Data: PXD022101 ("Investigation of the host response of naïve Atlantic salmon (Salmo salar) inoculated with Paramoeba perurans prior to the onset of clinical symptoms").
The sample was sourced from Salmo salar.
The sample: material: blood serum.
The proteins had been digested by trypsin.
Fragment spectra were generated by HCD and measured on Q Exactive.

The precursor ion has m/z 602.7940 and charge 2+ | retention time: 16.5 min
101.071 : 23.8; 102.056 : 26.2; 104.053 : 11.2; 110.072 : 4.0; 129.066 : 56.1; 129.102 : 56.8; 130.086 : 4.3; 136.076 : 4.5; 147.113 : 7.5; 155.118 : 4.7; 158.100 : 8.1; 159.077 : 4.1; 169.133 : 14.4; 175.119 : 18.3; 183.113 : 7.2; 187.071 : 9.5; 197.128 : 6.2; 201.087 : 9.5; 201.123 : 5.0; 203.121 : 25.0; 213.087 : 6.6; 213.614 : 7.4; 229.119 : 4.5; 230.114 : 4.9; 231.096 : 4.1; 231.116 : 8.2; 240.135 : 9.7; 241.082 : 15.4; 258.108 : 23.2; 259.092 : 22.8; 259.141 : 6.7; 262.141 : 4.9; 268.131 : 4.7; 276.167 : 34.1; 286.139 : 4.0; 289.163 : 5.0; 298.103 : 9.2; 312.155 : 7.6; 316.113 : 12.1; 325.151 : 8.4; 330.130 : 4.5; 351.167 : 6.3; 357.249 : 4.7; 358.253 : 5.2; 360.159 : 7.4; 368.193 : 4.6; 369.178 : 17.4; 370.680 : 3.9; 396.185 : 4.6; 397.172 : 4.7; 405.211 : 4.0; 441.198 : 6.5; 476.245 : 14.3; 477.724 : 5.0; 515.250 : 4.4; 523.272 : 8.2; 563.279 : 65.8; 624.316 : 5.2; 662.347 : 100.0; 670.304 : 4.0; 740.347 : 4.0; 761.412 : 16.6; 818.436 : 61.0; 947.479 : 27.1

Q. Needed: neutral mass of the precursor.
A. 1203.573 Da = 2 × (m/z − 1.00728).

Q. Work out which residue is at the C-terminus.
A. R = arginine.

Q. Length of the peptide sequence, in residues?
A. 12 amino acid residues.

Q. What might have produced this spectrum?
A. GAEEGVVSAETR
Reliability: 99%

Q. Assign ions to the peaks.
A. {"a2": 101.07, "Imm-E": 102.06, "b2": 129.07, "internal SA": 159.08, "y1": 175.12, "internal EG": 187.07, "internal AE": 201.09, "internal ET-H2O": 213.09, "a3": 230.11, "internal ET": 231.10, "internal EE-H2O": 241.08, "b3": 258.11, "internal EE": 259.09, "y2-NH3": 259.14, "internal EGV-H2O": 268.13, "y2": 276.17, "internal EGV": 286.14, "internal EEG-H2O": 298.10, "internal EEG": 316.11, "internal AEE": 330.13, "y3": 405.21, "y4": 476.25, "y5": 563.28, "y6": 662.35, "y7": 761.41, "y8": 818.44, "y9": 947.48}

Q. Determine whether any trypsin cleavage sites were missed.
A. Missed sites: 0.

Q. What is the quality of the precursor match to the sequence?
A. Theory gives m/z 602.7938; the error is then +0.3 ppm.

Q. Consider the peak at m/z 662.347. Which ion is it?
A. The annotation at m/z 662.347 is y6, which stands for the last 6 residues (VSAETR), charge 1+.

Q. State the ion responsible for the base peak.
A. The peak at m/z 662.347 is assigned to y6, which represents the last 6 residues (VSAETR), charge 1+.